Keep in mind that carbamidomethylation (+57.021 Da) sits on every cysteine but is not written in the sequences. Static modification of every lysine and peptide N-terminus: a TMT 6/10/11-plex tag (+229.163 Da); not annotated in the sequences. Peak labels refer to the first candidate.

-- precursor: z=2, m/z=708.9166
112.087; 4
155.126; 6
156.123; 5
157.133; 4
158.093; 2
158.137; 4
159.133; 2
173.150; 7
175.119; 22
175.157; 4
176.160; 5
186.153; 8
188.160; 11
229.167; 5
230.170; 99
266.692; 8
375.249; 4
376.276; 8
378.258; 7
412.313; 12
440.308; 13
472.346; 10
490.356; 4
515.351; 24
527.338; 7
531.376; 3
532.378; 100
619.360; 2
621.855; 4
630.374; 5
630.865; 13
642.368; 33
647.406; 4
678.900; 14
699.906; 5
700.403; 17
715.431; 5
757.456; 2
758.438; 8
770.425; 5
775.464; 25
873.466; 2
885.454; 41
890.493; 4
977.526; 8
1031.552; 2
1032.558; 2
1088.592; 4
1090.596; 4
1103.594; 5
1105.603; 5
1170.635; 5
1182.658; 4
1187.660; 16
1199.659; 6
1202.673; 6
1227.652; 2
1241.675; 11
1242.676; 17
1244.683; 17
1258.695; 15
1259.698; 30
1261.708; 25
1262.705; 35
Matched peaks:
175.119: y1 +R
532.378: y2 +K
647.406: y3 +D
775.464: y4 +Q
890.493: y5 +D
977.526: y6 +S
440.308: b2 +PL
527.338: b3 +S
642.368: b4 +D
770.425: b5 +Q
885.454: b6 +D
621.855: b7^2 +K
158.093: y1-NH3
515.351: y2-NH3
630.374: y3-NH3
757.456: y4-H2O
758.438: y4-NH3
873.466: y5-NH3
412.313: a2
699.906: prec-H2O^2
700.403: prec-NH3^2
112.087: R-NH3 immonium
230.170: intact tag
Top candidate: PLSDQDKR
Estimated probability: 99%
Modifications: only the fixed ones; Elemental formula: C55[13C]8H107N15[15N]2O19; Theoretical neutral mass: 1415.8138 Da; Mass error: +3.4 ppm; Matched intensity: 56%; Protein match: Glycogen phosphorylase, muscle form (Pygm, Q9WUB3); Protein positions: 4-11; Precursor neutral mass: 1415.819 Da; Order taken from the database: P1-L2

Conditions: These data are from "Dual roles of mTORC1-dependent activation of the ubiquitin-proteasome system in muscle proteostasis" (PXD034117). The sample originates from Mus musculus. Sample conditions: material: skeletal muscle. The digest was prepared with trypsin. The spectra were recorded on Q Exactive HF.